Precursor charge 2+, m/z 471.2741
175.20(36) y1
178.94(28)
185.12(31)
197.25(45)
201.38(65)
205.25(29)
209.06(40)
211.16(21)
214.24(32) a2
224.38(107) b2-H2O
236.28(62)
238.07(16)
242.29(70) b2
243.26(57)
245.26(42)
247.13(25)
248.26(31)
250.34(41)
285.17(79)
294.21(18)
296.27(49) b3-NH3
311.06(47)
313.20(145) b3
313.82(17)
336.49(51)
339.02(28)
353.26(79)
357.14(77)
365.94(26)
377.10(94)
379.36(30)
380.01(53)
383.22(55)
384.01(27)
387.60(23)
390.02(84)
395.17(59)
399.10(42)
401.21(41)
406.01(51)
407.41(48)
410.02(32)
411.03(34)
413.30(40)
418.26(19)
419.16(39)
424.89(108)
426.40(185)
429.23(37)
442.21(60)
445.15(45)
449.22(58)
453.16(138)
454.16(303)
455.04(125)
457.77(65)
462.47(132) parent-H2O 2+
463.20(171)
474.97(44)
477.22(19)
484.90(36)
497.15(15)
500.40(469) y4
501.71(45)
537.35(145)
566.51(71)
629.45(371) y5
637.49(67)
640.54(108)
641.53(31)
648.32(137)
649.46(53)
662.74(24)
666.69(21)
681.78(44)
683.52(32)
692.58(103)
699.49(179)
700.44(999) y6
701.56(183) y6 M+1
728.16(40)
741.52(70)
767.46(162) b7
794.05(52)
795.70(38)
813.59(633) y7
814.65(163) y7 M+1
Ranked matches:
#1 KLAEPVER	90%
Mods: none
Molecular formula: C41H72N12O13
Calculated monoisotopic mass: 940.5342 Da
Precursor mass error: -0.6 ppm

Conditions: Proteolytic enzyme: trypsin. Instrument of acquisition: LTQ Orbitrap Elite. Fragments were measured at unit resolution, so match them within 0.5 m/z.